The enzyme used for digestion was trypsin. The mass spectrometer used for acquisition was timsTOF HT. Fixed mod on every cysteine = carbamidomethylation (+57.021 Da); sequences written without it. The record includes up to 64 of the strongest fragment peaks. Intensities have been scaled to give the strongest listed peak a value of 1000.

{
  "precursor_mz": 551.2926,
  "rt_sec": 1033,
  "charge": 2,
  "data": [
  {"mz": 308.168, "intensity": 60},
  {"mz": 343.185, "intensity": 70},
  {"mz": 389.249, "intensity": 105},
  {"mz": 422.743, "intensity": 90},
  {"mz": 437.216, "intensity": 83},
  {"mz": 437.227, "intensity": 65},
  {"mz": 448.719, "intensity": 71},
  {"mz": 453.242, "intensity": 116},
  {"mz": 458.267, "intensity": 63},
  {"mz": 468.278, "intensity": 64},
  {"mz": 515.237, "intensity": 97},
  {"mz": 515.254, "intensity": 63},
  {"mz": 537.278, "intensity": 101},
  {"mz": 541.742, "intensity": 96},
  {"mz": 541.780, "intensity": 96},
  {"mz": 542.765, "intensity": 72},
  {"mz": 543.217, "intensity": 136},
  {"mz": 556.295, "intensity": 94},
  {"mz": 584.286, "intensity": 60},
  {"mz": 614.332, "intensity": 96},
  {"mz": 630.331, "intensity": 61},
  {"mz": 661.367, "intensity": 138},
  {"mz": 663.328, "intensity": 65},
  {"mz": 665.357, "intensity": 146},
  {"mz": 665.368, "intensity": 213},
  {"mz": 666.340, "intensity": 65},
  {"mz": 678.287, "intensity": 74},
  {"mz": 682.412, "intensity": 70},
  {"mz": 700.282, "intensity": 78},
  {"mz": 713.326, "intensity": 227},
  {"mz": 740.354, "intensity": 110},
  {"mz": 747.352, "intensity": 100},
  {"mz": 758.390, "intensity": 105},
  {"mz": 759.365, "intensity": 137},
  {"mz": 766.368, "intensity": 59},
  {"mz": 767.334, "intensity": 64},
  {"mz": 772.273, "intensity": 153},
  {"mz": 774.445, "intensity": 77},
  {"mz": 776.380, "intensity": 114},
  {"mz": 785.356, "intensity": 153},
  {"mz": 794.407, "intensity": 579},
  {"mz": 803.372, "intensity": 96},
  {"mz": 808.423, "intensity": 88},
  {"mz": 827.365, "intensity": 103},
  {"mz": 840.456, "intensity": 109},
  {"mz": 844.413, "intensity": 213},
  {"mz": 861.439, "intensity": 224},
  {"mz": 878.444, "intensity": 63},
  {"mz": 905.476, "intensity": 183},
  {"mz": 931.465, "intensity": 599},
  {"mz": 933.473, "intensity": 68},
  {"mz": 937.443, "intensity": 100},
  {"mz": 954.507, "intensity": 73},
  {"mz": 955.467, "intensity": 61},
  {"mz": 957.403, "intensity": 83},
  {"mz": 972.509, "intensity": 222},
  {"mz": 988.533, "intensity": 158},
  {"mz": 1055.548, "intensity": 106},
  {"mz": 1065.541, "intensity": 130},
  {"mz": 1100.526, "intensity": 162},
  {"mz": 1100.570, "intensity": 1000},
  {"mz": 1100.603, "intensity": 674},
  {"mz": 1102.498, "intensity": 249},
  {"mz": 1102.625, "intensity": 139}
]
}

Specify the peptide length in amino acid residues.
It has 9 residues.

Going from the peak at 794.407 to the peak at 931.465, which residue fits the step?
Peak-to-peak difference 137.058; matches histidine (H), residue mass 137.059.

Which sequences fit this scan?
{"GLHEFENKK": "confident, 99%"}

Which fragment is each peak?
308.168: b3 | 389.249: y3 | 437.216: b4 | 542.765: precursor-NH3^2+ | 543.217: internal HEFE | 584.286: b5 | 665.357: y5 | 713.326: b6 | 776.380: y6-H2O | 794.407: y6 | 827.365: b7 | 931.465: y7 | 937.443: b8-H2O | 955.467: b8

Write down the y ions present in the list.
y3, y5, y6 and y7.

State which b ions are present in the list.
b3, b4, b5, b6, b7 and b8.

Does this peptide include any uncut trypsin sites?
Cleavage did not occur after K8; the total is 1.